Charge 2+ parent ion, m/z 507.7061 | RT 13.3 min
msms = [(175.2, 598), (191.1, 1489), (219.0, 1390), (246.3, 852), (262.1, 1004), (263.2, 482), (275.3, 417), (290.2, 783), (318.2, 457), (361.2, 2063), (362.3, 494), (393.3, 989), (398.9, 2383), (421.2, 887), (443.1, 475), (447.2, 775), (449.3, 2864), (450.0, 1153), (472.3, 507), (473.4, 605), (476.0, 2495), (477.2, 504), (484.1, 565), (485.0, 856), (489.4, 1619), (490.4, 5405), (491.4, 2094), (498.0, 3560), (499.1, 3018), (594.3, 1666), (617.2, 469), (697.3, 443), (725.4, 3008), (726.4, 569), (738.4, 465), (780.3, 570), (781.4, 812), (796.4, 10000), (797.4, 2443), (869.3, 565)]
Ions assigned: y3 at 318.2; y4 at 447.2; y5 at 594.3; y6 at 725.4; y7 at 796.4; y7++ at 398.9; b2 at 219.0; b3 at 290.2; b4 at 421.2; b6 at 697.3; a2 at 191.1; a3 at 262.1; y7 13C at 797.4
Shortlist: {"SMAMM(+15.99)EGNK": 0.98}
Formula: C38H67N11O15S3; Share of listed intensity explained: 43%; Residues the ladder does not order: S1-M2, G7-K9

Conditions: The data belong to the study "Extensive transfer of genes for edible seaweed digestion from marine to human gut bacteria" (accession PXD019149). Species of origin: Bacteroides thetaiotaomicron. Recorded for this sample: strain: 3731. Peptides were produced with trypsin as the protease. Acquisition details: instrument LTQ Orbitrap Classic, fragmentation CID. Fragment tolerance: 0.5 m/z.